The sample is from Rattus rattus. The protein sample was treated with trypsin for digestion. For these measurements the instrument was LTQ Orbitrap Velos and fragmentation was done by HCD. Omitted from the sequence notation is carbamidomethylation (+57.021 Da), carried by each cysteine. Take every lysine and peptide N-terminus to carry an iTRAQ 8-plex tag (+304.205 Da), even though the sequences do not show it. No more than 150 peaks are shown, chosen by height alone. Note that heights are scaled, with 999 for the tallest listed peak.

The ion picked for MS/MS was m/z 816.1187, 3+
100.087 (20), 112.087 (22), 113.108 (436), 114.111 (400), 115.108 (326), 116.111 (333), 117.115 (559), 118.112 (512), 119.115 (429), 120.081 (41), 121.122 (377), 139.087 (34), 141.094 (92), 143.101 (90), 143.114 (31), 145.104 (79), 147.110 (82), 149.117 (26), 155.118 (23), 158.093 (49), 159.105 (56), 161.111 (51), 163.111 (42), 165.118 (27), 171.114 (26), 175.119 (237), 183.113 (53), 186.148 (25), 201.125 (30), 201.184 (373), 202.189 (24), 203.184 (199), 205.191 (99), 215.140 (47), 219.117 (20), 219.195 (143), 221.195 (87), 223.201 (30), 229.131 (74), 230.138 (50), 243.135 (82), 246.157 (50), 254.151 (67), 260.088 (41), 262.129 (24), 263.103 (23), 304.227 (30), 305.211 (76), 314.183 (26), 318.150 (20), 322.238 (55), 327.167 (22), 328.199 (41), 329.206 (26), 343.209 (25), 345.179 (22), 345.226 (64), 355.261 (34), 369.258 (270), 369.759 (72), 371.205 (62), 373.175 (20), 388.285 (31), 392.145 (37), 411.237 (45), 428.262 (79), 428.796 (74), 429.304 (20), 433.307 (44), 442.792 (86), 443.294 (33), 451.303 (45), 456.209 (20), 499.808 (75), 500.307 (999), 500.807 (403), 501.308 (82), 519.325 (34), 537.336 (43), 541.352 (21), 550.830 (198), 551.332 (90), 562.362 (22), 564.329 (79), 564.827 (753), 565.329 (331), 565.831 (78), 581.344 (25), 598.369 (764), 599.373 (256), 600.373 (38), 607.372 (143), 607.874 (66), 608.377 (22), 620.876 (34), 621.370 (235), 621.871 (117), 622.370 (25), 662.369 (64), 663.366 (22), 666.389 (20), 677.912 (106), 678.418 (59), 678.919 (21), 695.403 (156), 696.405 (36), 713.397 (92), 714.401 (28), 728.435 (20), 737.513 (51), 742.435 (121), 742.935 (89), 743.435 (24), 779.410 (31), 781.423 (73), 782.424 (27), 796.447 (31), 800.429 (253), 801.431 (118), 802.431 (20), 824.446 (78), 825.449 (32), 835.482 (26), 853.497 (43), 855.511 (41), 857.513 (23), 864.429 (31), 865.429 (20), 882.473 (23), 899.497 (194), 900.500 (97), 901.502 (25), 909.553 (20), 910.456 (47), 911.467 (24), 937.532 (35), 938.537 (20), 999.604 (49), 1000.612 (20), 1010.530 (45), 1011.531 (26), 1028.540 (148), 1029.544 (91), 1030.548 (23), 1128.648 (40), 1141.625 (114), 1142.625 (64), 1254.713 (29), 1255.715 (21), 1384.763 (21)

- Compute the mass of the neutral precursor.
  That works out to 2445.334 Da: (m/z − 1.00728) × 3.

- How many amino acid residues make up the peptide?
  Peptide length = 16 residues.

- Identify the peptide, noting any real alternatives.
  KFDEILEVSDGIM(ox)VAR [0.99]

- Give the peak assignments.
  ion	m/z
y1	175.119
y2	246.157
y3	345.226
y6	662.369
y8	864.429
b1	737.513
b1++	369.258
b2++	442.792
b3	999.604
b3++	500.307
b4	1128.648
b4++	564.827
b5++	621.370
b6++	677.912
b7++	742.435
b9++	835.482
y1-NH3	158.093
y2-NH3	229.131
y3-NH3	328.199
y4-CH4SO	428.262
y5-CH4SO	541.352
y6-CH4SO	598.369
y7-CH4SO	713.397
y8-CH4SO	800.429
y9-CH4SO	899.497
y10-CH4SO	1028.540
y11-CH4SO	1141.625
y12-CH4SO	1254.713
internal-SDG	260.088
internal-GIM(ox)	318.150
internal-SDGI	373.175
internal-FDE	392.145
immonium R-NH3	112.087
cleaved tag	305.211
tag reporter	113.108
tag reporter	114.111
tag reporter	115.108
tag reporter	116.111
tag reporter	117.115
tag reporter	118.112
tag reporter	119.115
tag reporter	121.122
b1++ isotope	369.759
b2++ isotope	443.294
b3++ isotope	500.807
b3++ 2nd isotope	501.308
b4++ isotope	565.329
b4++ 2nd isotope	565.831
y6-CH4SO isotope	599.373
y6-CH4SO 2nd isotope	600.373
b5++ isotope	621.871
b5++ 2nd isotope	622.370
y6 isotope	663.366
b6++ isotope	678.418
b6++ 2nd isotope	678.919
y7-CH4SO isotope	714.401
b7++ isotope	742.935
b7++ 2nd isotope	743.435
y8-CH4SO isotope	801.431
y8-CH4SO 2nd isotope	802.431
y8 isotope	865.429
y9-CH4SO isotope	900.500
y9-CH4SO 2nd isotope	901.502
b3 isotope	1000.612
y10-CH4SO isotope	1029.544
y10-CH4SO 2nd isotope	1030.548
y11-CH4SO isotope	1142.625
y12-CH4SO isotope	1255.715

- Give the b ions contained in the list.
  b1, b2, b3, b4, b5, b6, b7 and b9.

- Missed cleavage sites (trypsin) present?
  1 altogether: after K1.